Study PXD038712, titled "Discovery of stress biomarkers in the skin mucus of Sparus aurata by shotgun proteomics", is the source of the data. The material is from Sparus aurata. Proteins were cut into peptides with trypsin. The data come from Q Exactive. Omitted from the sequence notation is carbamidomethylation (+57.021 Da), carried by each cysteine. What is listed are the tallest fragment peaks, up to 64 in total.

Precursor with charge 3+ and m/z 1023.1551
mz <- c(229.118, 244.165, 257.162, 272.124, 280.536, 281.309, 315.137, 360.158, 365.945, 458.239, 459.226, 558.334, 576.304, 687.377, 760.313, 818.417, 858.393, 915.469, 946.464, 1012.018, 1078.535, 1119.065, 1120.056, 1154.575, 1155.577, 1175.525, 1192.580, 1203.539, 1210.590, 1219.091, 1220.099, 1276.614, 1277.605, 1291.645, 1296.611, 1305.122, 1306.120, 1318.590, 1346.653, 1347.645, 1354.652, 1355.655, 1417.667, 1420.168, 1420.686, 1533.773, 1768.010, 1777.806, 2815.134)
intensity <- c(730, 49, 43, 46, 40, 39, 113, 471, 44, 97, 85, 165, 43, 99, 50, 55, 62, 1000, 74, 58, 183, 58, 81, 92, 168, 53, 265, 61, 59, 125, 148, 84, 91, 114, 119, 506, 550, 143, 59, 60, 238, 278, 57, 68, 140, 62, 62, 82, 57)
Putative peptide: DLMVGDEASELRSMLEVNYPMENGIVR - confident
Modifications: none; Molecular formula: C129H211N35O45S3; Backbone bonds with an ion: 15 of 26; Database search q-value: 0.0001; From protein: Actin-related protein 2 (ACTR2, A0A671X791); Residues: 67-93; Species: Sparus aurata; Neutral mass: 3066.443 Da
Fragment ions: y8 at 915.469 | b2 at 229.118 | y23^2+ at 1305.122 | b3 at 360.158 | y10 at 1192.580 | y24^2+ at 1354.652 | y9 at 1078.535 | y5 at 558.334 | y12 at 1420.686 | y21^2+ at 1219.091 | y23-NH3^2+ at 1296.611 | y11 at 1291.645 | y6 at 687.377 | y8^2+ at 458.239 | y20^2+ at 1154.575 | b4 at 459.226 | y22^2+ at 1276.614 | y25^2+ at 1420.168 | y13 at 1533.773 | y21-NH3^2+ at 1210.590 | y7 at 818.417 | b7 at 760.313 | internal-VGD at 272.124 | y2-NH3 at 257.162